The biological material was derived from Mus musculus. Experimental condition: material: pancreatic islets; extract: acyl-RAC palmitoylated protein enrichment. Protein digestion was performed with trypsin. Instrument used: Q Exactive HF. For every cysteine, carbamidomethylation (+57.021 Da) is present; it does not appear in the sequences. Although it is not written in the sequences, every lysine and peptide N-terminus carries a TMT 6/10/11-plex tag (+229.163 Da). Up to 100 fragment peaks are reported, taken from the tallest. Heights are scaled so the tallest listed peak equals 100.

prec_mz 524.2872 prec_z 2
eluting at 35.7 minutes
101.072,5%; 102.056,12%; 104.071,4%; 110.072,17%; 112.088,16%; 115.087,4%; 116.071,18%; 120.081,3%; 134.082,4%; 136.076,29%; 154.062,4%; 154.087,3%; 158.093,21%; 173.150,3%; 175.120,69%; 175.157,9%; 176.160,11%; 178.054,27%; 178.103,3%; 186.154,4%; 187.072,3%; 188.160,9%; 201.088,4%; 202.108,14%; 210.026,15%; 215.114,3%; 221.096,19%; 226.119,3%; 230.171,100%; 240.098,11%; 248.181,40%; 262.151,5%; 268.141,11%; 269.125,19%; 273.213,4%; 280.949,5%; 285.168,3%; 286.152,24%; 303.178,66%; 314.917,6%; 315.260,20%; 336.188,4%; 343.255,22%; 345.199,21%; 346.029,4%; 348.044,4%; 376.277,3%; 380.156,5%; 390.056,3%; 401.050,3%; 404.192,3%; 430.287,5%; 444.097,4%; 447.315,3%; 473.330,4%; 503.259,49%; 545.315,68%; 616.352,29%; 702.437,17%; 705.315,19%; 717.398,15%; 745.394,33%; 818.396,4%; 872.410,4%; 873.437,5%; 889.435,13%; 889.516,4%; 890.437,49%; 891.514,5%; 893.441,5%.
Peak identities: imm Q (101.07); imm E (102.06); imm R-NH3 (112.09); y1-NH3 (158.09); y1 (175.12); internal-DA (187.07); internal-AE (201.09); whole tag (230.17); y2-H2O (285.17); y2-NH3 (286.15); y2 (303.18); a1 (315.26); b1 (343.26); b2 (430.29); y4 (503.26); b3 (545.32); b4 (616.35); y6 (705.32); a5 (717.40); b5 (745.39)
Leading candidate: ISDAEQR (98%)
Molecular formula: C40[13C]4H75N12[15N]O16; Monoisotopic mass: 1046.5559 Da; Precursor mass error: +3.7 ppm; Measured neutral mass: 1046.560 Da; Peptide ends: one end was not made by the enzyme; Order not shown by the fragments: none